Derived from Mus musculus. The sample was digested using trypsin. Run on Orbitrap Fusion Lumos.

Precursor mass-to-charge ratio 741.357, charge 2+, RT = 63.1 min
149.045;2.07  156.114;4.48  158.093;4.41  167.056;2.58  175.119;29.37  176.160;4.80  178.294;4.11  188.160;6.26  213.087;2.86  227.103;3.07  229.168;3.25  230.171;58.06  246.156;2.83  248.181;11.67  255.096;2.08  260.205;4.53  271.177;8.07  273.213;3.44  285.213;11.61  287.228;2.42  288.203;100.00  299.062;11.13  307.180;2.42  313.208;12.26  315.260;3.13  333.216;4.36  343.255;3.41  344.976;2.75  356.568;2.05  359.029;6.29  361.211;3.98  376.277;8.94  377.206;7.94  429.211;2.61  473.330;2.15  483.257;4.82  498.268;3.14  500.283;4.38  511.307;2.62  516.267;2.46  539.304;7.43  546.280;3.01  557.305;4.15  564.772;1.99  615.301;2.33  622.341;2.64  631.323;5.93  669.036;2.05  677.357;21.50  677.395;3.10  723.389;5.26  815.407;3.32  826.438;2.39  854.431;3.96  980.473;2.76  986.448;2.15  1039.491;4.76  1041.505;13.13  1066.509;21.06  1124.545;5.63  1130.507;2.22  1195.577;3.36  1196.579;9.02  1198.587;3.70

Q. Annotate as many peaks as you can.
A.
- y1 +R, 175.12
- y2 +I, 288.20
- y4 +PD, 500.28
- y5 +M, 631.32
- b1 +[TMT6plex]-M[Oxidation], 377.21
- y1-NH3, 158.09
- y2-NH3, 271.18
- y4-NH3, 483.26
- y7-CH4SO, 815.41
- y9-CH4SO, 1041.51
- b3-CH4SO, 539.30
- b8-CH4SO, 1130.51
- whole tag, 230.17

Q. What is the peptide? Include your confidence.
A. [TMT6plex]-M[Oxidation]PEM[Oxidation]TMPDIR
Match probability: 95%

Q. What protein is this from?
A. Periaxin (Prx, O55103), residues 648 to 657.

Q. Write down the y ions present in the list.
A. y1, y2, y4 and y5.